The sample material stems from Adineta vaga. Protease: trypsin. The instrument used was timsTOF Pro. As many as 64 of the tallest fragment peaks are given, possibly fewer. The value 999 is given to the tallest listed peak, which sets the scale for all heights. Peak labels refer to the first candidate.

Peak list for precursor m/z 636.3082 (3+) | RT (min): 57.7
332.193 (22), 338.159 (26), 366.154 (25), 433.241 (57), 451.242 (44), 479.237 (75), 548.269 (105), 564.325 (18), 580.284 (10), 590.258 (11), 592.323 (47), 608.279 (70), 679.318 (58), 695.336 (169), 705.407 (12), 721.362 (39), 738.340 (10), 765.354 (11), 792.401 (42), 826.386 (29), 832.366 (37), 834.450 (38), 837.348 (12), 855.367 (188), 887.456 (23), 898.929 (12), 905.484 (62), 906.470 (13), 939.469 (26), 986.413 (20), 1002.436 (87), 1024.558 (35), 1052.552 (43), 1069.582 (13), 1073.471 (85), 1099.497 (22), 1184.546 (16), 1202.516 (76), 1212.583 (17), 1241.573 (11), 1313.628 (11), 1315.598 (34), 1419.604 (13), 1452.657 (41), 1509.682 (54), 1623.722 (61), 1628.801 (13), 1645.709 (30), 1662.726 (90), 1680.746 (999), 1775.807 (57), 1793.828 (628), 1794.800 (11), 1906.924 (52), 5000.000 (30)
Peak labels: 332.193 = y4, 433.241 = y5, 548.269 = y6, 695.336 = y7, 855.367 = y8, 1002.436 = y9, 1073.471 = y10, 1202.516 = y11, 1315.598 = y12, 1452.657 = y13, 1509.682 = y14, 1623.722 = y15, 1680.746 = y16, 1793.828 = y17, 592.323 = b6, 705.407 = b7, 834.450 = b8, 905.484 = b9, 1052.552 = b10, 1212.583 = b11, 1662.726 = y16-18, 832.366 = y16-17^2, 1775.807 = y17-18, 564.325 = a6, 1024.558 = a10, 1906.924 = p, 366.154 = int(GNGH)
Likeliest peptide: ILGNGHLEAFC[Carbamidomethyl]FDTAGGK (confidence 0.99)
Modifications: carbamidomethylation on C11 | Elemental formula: C84H127N23O26S | Monoisotopic mass: 1905.9043 Da | Backbone bonds with an ion: 14 of 17 | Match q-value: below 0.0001 | Observed mass: 1905.903 Da